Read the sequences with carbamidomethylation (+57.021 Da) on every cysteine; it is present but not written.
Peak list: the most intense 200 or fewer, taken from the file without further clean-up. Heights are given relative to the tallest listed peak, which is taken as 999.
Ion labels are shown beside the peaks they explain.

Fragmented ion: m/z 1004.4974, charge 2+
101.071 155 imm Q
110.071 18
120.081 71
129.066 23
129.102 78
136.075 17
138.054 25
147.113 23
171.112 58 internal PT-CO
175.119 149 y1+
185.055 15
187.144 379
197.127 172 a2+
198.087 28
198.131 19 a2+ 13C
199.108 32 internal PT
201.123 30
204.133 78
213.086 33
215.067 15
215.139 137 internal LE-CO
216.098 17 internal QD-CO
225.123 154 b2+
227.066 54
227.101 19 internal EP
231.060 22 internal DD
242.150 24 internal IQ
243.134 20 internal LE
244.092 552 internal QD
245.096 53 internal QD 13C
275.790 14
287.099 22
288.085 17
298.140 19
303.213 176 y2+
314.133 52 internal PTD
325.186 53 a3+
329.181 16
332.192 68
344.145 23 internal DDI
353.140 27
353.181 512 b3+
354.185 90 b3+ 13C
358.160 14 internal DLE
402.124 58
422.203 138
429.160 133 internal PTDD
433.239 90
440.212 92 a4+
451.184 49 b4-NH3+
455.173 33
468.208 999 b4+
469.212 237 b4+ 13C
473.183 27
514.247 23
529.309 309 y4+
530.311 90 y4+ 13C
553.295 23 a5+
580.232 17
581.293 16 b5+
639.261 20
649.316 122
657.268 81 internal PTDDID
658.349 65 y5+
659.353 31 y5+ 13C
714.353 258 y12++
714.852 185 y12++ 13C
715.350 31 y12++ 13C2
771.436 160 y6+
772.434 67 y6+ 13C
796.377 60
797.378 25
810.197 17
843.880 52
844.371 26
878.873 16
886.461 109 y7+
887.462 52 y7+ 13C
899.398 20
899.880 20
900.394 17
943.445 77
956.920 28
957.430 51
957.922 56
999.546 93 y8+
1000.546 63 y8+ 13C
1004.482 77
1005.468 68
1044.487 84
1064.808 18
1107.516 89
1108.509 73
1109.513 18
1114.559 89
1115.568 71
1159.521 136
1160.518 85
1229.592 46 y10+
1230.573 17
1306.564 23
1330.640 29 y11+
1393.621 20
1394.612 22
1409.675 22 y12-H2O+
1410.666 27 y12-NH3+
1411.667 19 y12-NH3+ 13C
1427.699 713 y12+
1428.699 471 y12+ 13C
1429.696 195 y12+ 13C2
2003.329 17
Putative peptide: [-17.0265]-QIQDIPTDDIDLEPEKR - near certain, 99%
Calculated mass: 2006.9797 Da
Bond coverage: 13 of 16
Organism: Homo sapiens
Order not fixed by the main ion series: Q1-I2, P14-E15

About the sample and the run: Source species: Homo sapiens. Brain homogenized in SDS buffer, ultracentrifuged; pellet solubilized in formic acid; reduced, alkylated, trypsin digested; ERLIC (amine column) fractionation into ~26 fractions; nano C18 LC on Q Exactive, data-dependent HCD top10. Conditions of this sample: run type: fraction series; material: post-mortem brain tissue; clinical group: dementia; fraction: ERLIC fraction 18. Fragmented by HCD.